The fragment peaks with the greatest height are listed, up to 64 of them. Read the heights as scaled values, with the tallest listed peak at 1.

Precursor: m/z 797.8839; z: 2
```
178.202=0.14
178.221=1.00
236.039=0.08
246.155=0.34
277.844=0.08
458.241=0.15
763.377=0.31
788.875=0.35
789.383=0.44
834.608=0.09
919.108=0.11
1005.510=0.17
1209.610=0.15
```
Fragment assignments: 246.16: y(2) +AR | 458.24: y(4) +PD | 763.38: y(7) +GTF | 1005.51: y(8) +K[GG] | 1209.61: y(10) +GF | 788.88: prec-H2O²⁺ | 789.38: prec-NH3²⁺
Peptide candidates:
#1 QQEGFK[GG]GTFPDAR: probable, 90%
Molecular formula: C69H103N21O23 | Theoretical neutral mass: 1593.7536 Da | Mass error: -0.2 ppm | Explained intensity: 56% | Cleavages seen: 5 of 12 | From protein: Non-POU domain-containing octamer-binding protein (NONO, Q15233) | Location: 366-378 | Taxon: Homo sapiens | Order not shown by the fragments: Q1-E3, G4-F5, G7-F9, P10-D11, A12-R13

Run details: The sample was sourced from Homo sapiens. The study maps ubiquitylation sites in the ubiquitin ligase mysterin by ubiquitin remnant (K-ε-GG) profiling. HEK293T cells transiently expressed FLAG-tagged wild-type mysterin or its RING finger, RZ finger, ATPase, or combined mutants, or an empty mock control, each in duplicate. Sample conditions: strain: HEK293T; material: cells; genotype: mysterin RING finger mutant (H4014N) overexpression; extract: K-ε-GG ubiquitin remnant peptide enrichment. Digest: trypsin. How were the spectra acquired? On Orbitrap Fusion Lumos, using HCD.